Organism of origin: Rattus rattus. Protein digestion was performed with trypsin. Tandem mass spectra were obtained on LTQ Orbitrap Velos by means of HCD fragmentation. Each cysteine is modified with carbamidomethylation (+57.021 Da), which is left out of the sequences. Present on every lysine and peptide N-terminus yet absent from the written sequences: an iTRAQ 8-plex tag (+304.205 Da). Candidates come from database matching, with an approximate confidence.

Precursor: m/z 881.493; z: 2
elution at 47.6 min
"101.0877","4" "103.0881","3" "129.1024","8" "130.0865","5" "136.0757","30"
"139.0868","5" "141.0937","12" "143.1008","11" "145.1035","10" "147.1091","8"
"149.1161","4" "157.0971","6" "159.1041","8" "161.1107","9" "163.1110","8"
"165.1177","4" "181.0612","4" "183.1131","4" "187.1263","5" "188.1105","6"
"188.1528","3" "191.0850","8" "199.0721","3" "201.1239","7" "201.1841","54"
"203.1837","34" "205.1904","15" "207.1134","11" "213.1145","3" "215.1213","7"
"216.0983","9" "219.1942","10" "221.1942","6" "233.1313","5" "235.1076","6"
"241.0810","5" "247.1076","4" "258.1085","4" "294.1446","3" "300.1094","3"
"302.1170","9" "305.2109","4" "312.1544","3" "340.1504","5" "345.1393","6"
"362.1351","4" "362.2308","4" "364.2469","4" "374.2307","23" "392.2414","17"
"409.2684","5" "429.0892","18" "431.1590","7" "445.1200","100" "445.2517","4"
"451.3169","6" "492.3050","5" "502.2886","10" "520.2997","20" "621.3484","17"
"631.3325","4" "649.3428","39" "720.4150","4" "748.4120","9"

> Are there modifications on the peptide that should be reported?
None to report.

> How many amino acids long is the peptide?
The peptide is 10 residues long.

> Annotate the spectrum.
{"y1": 451.32, "b1": 392.24, "b2": 520.30, "b3": 649.34, "b4": 748.41, "b2-H2O": 502.29, "b3-H2O": 631.33, "a1": 364.25, "a2": 492.31, "a3": 621.35, "a4": 720.42, "Y immonium": 136.08, "cleaved tag": 305.21}

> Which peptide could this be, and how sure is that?
SQEVAYTDIK, probability 0.99

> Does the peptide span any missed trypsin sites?
No.